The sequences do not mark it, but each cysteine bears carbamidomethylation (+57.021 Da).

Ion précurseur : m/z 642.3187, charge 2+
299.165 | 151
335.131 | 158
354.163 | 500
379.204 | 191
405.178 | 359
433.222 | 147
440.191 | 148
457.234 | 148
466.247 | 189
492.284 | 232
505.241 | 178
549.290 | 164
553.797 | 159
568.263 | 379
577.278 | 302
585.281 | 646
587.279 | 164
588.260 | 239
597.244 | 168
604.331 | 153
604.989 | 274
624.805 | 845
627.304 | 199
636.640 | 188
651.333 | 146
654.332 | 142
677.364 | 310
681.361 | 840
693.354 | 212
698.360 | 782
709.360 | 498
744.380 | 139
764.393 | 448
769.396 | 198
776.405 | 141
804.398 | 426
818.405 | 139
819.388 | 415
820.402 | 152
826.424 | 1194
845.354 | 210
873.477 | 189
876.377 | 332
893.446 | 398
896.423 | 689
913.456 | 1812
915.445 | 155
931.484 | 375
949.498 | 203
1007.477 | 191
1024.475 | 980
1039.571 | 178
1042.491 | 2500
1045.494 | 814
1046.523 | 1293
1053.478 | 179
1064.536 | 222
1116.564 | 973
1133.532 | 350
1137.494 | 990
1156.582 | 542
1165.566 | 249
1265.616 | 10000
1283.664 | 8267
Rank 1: QIESGAIHINAM, 0.99
PTMs: none; Calculated monoisotopic mass: 1282.6340 Da; Error: -8.7 ppm; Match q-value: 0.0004; From protein: Aldehyde dehydrogenase domain-containing protein (PDIGIT_LOCUS7924, A0A9W4UF56); Position in protein: 432-443; Species: Periconia digitata; Observed mass: 1282.623 Da
Peak labels:
- 354.163: b3-NH3
- 457.234: y9²⁺
- 466.247: b9-H2O²⁺
- 568.263: b6-H2O
- 585.281: y5
- 681.361: b7-H2O
- 698.360: y6
- 769.396: y7
- 818.405: b8-H2O
- 819.388: b8-NH3
- 826.424: y8
- 896.423: y9-NH3
- 913.456: y9
- 931.484: b9-H2O
- 949.498: b9
- 1024.475: y10-H2O
- 1042.491: y10
- 1046.523: b10-NH3
- 1116.564: b11-H2O

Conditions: Species sampled: Periconia digitata. Recorded for this sample: strain: Y3 (CNCM I-4278); material: mycelium. The peptides come from proteins digested with trypsin. The instrument used was timsTOF Pro.